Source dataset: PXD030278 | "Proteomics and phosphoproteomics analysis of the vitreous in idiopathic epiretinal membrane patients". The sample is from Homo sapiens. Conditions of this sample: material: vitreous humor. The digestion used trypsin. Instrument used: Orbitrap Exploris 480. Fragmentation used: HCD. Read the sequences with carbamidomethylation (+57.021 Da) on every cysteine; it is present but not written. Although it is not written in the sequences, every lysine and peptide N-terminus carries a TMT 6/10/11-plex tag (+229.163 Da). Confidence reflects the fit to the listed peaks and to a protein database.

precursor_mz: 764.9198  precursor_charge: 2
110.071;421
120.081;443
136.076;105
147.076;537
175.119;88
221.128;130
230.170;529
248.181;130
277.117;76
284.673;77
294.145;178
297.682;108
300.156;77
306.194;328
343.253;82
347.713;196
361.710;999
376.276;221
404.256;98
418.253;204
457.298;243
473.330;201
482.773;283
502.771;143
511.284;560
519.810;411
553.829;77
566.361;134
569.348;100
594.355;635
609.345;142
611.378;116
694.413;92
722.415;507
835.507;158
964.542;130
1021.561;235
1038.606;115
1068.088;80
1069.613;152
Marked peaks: H immonium at 110.071 | F immonium at 120.081 | y1 at 147.076 | whole tag at 230.170 | y2-NH3 at 277.117 | y2 at 294.145 | int LEG at 300.156 | b1 at 343.253 | b5++ at 418.253 | b2 at 457.298 | b6++ at 482.773 | b7-NH3++ at 502.771 | b7++ at 511.284 | a3 at 566.361 | b3 at 594.355 | b9-H2O++ at 609.345 | b4 at 722.415 | b5 at 835.507 | b6 at 964.542 | b7 at 1021.561
Peptide matches:
1. LNHQLEGLTFQ [confident]
Modifications: only the fixed ones
Calculated mass: 1527.8248 Da
Mass error: +0.1 ppm
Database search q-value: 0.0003
Species: Homo sapiens